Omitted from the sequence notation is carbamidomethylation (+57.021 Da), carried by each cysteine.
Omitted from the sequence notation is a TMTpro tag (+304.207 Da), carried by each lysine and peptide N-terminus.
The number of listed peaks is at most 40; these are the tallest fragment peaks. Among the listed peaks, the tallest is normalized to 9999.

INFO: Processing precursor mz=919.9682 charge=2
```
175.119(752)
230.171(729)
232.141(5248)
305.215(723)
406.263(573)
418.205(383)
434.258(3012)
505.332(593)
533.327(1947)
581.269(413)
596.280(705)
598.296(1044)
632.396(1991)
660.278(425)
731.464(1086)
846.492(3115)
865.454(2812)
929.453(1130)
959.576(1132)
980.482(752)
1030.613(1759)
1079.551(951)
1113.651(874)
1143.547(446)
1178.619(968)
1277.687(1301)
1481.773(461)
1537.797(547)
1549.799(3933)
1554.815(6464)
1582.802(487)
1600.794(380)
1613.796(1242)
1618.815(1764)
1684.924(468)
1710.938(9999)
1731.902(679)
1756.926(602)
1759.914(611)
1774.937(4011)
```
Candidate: EVVVDLAM[Oxidation]PM[Oxidation]ADGR - near certain
Monoisotopic mass: 1837.9239 Da
Precursor error: -1.1 ppm
Explained intensity: 39%
Cleavages seen: 10 of 13
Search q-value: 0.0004
Protein match: Prostacyclin synthase (PTGIS, Q16647)
Position in protein: 360-373
Measured neutral mass: 1837.922 Da
Order not shown by the fragments: M8-M10, A11-D12
Assigned peaks: 232.141 [y(2)+]; 846.492 [b(5)+]; 434.258 [b(1)+]; 632.396 [b(3)+]; 533.327 [b(2)+]; 1030.613 [b(7)+]; 959.576 [b(6)+]; 929.453 [y(9)-CH4SO+]; 731.464 [b(4)+]; 598.296 [y(6)-CH4SO+]; 1113.651 [b(8)-CH4SO+]; 175.119 [y(1)+]; 305.215 [whole tag]; 505.332 [a(2)+]; 406.263 [a(1)+]; 1143.547 [y(11)-CH4SO+]; 418.205 [y(4)+]

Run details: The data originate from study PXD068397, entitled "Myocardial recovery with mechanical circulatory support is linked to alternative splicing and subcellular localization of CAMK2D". The sample was obtained from Homo sapiens. The proteins were cleaved with trypsin. Run on Q Exactive HF-X. Where isotope peaks gave a fragment's charge, it was converted to its singly charged m/z.